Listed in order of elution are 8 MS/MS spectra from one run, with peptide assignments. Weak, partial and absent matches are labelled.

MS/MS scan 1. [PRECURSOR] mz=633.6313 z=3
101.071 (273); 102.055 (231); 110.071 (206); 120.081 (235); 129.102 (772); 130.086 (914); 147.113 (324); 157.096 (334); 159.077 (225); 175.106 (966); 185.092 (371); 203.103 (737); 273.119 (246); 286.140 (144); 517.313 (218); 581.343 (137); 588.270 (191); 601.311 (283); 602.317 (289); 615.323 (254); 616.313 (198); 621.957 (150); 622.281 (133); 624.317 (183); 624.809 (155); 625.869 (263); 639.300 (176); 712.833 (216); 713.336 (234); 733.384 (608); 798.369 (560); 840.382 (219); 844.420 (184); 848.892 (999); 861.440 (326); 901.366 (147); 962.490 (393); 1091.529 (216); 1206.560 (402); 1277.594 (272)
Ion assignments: no ion series assigned
Peptide call: unidentified

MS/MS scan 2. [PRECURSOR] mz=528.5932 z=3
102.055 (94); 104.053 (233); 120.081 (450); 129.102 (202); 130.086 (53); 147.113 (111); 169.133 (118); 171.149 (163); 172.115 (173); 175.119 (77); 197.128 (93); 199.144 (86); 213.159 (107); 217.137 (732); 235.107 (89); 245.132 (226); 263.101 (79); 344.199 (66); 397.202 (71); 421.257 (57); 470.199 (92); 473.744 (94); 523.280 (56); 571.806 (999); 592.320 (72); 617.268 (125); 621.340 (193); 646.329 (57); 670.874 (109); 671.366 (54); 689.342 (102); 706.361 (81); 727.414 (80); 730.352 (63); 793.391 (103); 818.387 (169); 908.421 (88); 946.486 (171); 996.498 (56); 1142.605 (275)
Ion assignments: y(1) +R (175.119), y(3) +FV (421.257), y(5) +GN (592.320), y(6) +N (706.361), y(6)-NH3 (689.342), y(7)-NH3 (818.387), b(4)-H2O (470.199), b(5)-H2O (617.268), b(6)-H2O (730.352), a(1) (102.055), Imm-F (120.081)
Peptide call: ESDRFLENGNFVR picked at isotope +1 (probable, 90%)

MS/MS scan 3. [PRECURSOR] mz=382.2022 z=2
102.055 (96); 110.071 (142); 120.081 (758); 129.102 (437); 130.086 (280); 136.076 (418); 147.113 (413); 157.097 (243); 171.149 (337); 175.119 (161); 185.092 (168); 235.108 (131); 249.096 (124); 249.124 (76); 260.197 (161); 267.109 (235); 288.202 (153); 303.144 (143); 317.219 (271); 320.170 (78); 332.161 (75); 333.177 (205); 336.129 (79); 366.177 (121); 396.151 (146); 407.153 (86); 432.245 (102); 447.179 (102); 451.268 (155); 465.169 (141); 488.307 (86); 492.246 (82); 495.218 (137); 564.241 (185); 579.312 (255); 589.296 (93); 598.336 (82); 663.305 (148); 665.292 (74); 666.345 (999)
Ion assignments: y(1) +K (147.113), y(2) +L (260.197), y(3) +G (317.219), y(4) +D (432.245), y(5) +F (579.312), y(6) +S (666.345), b(2) +PS (185.092), b(3) +F (332.161), y(1)-H2O (129.102), y(1)-NH3 (130.086), a(2) (157.097), internal SF (235.108), internal SFDG (407.153), Imm-F (120.081)
Peptide call: PSFDGLK (secure, 99%)

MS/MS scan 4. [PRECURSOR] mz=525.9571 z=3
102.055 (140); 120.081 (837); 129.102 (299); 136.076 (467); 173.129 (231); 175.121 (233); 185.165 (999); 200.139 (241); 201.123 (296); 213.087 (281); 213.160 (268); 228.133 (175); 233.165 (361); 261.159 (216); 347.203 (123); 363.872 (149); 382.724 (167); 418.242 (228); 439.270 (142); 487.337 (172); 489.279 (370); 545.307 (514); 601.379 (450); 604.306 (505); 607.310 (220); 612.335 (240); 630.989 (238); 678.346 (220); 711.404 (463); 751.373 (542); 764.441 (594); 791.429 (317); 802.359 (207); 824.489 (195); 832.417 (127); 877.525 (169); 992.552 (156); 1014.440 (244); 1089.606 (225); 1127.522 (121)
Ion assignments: y(1) +R (175.121), y(3) +TA (347.203), y(4) +A (418.242), y(5) +A (489.279), y(6) +D (604.306), y(7) +F (751.373), b(6) (612.335), b(7) +V (711.404), b(8) +L (824.489), Imm-E (102.055), Imm-F (120.081)
Peptide call: TGKPVEVLFDAATAR picked at isotope +1 (secure, 99%)

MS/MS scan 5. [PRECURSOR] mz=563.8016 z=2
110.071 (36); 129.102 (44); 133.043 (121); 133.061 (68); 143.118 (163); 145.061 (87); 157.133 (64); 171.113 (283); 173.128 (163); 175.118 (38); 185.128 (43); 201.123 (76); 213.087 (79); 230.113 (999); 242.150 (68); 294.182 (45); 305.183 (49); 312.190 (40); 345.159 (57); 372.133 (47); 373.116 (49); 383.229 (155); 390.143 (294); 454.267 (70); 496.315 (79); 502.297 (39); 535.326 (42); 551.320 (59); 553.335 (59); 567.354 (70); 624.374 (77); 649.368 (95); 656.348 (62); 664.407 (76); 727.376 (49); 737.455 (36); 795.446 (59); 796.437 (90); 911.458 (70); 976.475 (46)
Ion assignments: y(1) +N (133.061), y(2) +P (230.113), y(3) +C[+57.0215] (390.143), b(2) +AV (171.113), b(3) +A (242.150), b(6) +PTL (553.335), b(7) +A (624.374), b(8) +I (737.455), y(2)-NH3 (213.087), y(3)-H2O (372.133), y(3)-NH3 (373.116), b(6)-H2O (535.326), a(2) (143.118), internal LA-CO (157.133), internal LA (185.128), internal PTL-H2O (294.182), internal PTL (312.190), internal AIC[+57.0215] (345.159), internal APTL (383.229), internal PTLAI (496.315), internal PTLAIC[+57.0215] (656.348), Imm-C(cam) (133.043)
Peptide call: AVAPTLAIC[+57.0215]PN (secure, 99%)

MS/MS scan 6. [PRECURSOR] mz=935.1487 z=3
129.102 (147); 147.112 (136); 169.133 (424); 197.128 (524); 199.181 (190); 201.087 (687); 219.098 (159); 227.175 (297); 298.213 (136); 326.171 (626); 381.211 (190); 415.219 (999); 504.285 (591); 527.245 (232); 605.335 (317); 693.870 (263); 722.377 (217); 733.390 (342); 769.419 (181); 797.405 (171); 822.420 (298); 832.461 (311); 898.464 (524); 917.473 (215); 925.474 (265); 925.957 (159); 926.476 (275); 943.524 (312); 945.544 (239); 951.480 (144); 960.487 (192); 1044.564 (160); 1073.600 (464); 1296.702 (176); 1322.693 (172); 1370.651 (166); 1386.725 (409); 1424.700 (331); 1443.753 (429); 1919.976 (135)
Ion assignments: y(2) +EA (219.098), y(4) +PV (415.219), b(7) (769.419), b(8) +E (898.464), b(13) (1424.700), b(18) (1919.976), b(18)++ (960.487), y(2)-H2O (201.087), b(18)-H2O++ (951.480), internal EPV (326.171), internal PQTAE (527.245)
Peptide call: AKQQELAEPQTAEPVEVAPTVTAPVEA (uncertain, 60%)

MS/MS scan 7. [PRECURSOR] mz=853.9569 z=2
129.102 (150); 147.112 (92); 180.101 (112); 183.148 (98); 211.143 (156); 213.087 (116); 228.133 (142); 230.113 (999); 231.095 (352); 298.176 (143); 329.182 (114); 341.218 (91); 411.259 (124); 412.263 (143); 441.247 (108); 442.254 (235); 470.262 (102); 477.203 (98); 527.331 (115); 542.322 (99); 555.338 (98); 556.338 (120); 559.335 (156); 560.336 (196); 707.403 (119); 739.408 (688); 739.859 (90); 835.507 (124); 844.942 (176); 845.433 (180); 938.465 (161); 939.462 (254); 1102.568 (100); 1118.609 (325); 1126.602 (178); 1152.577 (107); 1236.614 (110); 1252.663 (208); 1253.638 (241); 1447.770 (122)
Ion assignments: y(9) (938.465), y(11) +N[+0.9840]V (1152.577), b(3) +VGA (228.133), b(4) +L (341.218), a(2) (129.102), parent-H2O++ (844.942), parent-NH3++ (845.433)
Peptide call: VGALLTN[+0.9840]VFSGNVTTGR (outside chance, 35%) / VGALLTNVFSGN[+0.9840]VTTGR (outside chance, 10%)

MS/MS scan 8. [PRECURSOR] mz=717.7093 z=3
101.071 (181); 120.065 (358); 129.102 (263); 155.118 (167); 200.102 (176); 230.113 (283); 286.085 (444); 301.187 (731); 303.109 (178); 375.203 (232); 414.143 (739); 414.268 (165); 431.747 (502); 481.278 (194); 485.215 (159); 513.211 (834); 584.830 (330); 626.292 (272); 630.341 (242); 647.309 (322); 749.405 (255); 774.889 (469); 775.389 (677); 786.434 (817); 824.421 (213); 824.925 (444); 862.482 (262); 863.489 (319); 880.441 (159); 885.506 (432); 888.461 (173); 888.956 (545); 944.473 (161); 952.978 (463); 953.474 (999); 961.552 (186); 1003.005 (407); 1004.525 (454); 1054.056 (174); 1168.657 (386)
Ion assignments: y(3) +PGK (301.187), y(4) +L (414.268), y(6) +TD (630.341), y(8) +GV (786.434), y(9) +V (885.506), y(12) +PSV (1168.657), y(12)++ (584.830), b(3) +C[+39.9949]AA (286.085), b(4) +Q (414.143), b(5) +V (513.211), b(6) +L (626.292), y(1)-H2O (129.102), a(5) (485.215), internal GAT (230.113), Imm-Q (101.071)
Peptide call: C[+39.9949]AAQVLQGATPSVVGVTDLPGK (uncertain, 40%)

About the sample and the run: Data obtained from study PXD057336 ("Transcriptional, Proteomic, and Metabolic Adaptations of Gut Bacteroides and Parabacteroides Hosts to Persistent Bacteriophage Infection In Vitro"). Proteolytic enzyme: trypsin. Fragmentation was carried out by HCD, with Orbitrap Exploris 480 as the instrument.